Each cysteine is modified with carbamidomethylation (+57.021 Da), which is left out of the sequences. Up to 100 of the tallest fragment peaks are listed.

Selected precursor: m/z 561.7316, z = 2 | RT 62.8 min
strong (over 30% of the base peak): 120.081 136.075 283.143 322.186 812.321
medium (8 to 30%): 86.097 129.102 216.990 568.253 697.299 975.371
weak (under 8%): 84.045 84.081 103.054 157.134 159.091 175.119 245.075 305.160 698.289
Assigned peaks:
175.12	y1
322.19	y2
568.25	y4
697.30	y5
812.32	y6
305.16	y2-NH3
283.14	a2
245.08	DE internal
84.05	imm(E-H2O)
120.08	imm(F)
136.08	imm(Y)
Leading candidate: FYDEMDFR
How sure: 99%
PTMs: none
Calculated mass: 1121.4488 Da
Precursor mass error: -0.1 ppm
Intensity explained: 83%
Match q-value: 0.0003
Source protein: DNA polymerase I (polA, A0AAX1K1A8)
Observed mass: 1121.449 Da
Residues whose order the peaks leave open: F1-Y2, M5-D6

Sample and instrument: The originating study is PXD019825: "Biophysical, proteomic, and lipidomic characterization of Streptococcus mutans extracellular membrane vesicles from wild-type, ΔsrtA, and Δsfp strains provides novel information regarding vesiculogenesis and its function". The biological source of the sample is Streptococcus mutans serotype C. The peptides result from digestion with trypsin. Recorded on Q Exactive HF.